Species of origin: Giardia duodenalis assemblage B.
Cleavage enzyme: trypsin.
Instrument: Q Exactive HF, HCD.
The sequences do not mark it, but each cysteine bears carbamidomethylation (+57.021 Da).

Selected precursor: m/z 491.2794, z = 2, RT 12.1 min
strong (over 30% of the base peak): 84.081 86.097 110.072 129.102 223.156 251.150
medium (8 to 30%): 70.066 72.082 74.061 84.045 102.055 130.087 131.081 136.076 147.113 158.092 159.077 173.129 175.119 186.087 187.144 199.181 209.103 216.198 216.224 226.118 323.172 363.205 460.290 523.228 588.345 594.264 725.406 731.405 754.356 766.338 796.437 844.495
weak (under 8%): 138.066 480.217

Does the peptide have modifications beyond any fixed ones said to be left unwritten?
Modifications to report: none.

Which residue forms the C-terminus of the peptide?
K, lysine.

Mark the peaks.
147.113 = y1 +K, 731.405 = y7, 844.495 = y8 +L, 251.150 = b2 +HL, 480.217 = b5 +GGD, 129.102 = y1-H2O, 130.087 = y1-NH3, 223.156 = a2, 84.081 = Imm-K-NH3, 86.097 = Imm-L/I, 110.072 = Imm-H

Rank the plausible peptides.
HLGGDLNKK
Estimated probability: 0.99
Other candidates: none
Likely also present: NAAHQVSVR, 2+, precursor 491.26. Ions: 175.119 = y1, 186.087 = b2, 460.290 = y4, 588.345 = y5, 725.406 = y6, 796.437 = y7